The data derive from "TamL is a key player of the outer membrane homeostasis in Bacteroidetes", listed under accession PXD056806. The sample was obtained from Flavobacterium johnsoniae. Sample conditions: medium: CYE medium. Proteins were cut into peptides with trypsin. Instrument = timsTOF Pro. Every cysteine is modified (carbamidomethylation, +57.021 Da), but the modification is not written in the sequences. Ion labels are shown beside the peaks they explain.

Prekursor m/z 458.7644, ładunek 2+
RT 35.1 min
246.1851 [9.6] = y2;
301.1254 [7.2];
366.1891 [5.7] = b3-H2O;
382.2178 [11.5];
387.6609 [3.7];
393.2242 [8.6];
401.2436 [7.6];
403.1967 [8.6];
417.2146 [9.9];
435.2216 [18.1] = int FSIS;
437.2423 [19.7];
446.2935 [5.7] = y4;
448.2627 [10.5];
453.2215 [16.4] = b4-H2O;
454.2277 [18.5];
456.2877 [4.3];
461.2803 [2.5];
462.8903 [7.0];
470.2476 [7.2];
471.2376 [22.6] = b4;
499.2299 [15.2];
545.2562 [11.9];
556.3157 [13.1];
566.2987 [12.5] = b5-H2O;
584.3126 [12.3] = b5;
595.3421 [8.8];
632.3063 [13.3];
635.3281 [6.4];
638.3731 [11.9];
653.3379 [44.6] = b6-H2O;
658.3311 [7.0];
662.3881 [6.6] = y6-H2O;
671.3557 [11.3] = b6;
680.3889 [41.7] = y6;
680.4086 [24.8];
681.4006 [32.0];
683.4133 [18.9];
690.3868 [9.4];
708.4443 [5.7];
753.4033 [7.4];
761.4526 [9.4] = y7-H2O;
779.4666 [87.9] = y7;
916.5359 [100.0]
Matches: {"HVFSISVK": "confident, 99%"}
Matched intensity: 42%
Protein match: Carbohydrate family 9 binding domain-like (SAMN05444388_101140, A0A1M5FWE4)
Protein positions: 785-792
Protein's organism: Flavobacterium johnsoniae
Neutral mass: 915.514 Da
Order not fixed by the main ion series: F3-S4, V7-K8